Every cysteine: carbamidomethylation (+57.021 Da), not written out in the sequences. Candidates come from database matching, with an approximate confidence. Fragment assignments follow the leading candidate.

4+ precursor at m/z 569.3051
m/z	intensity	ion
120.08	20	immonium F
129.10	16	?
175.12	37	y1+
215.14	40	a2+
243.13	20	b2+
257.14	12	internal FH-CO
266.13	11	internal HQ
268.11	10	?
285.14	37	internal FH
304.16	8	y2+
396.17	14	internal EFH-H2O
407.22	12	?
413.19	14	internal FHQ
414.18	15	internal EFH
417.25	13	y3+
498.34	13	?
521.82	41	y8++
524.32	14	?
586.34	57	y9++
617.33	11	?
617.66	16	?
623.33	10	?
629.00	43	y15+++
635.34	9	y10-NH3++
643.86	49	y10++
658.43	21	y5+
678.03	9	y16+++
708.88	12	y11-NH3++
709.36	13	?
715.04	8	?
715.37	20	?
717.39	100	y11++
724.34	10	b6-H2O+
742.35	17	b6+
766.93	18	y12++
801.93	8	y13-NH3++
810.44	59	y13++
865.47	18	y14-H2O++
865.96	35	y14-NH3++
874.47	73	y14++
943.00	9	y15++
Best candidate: LEFHQSVFDELRDKLLER (very high, 99%)
Elemental formula: C102H160N28O31
Calculated mass: 2273.1804 Da
Error: +4.8 ppm
Bonds covered: 13 of 17
Protein match: Negative elongation factor B (NELFB, Q8WX92)
Position in protein: 59-76
Order not fixed by the main ion series: L1-E2, L11-D13, K14-L15

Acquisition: The sample is from Homo sapiens. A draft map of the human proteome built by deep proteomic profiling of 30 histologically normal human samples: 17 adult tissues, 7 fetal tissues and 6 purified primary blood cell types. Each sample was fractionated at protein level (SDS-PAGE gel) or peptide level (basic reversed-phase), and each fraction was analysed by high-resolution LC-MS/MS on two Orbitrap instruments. Protein cleavage by trypsin. Fragmentation mode: HCD.